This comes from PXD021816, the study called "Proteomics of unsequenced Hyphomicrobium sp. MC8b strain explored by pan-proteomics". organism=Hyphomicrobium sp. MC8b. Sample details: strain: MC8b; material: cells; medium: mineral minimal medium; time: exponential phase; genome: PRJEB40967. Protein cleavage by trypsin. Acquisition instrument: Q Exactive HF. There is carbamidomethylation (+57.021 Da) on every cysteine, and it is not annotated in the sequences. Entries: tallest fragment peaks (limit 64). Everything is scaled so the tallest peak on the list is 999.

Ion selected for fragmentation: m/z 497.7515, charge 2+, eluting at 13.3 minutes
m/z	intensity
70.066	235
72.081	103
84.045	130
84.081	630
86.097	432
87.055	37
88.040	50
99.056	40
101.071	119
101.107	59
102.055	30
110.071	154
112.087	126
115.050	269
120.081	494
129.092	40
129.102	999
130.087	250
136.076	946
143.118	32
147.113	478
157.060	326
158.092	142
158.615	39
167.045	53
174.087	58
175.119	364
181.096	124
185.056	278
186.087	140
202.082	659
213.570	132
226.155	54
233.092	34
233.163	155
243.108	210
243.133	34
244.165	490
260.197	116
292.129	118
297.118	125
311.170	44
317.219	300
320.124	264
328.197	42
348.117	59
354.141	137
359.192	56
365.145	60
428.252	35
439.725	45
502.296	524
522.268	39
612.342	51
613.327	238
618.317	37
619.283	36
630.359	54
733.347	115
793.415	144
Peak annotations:
mz,ion
147.113,y1
260.197,y2
317.219,y3
502.296,y5
630.359,y6
793.415,y7
202.082,b2
365.145,b3
129.102,y1-H2O
130.087,y1-NH3
428.252,y4-NH3
613.327,y6-NH3
185.056,b2-NH3
348.117,b3-NH3
174.087,a2
243.108,internal GQG
84.045,immonium Q-NH3
84.081,immonium K-NH3
86.097,immonium L/I
87.055,immonium N
101.071,immonium Q
101.107,immonium K
136.076,immonium Y
Match: SNYQGQGLK, 0.99
PTMs: none; Share of listed intensity explained: 59%; Backbone bonds with an ion: 6 of 8; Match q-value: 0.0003; Neutral mass: 993.488 Da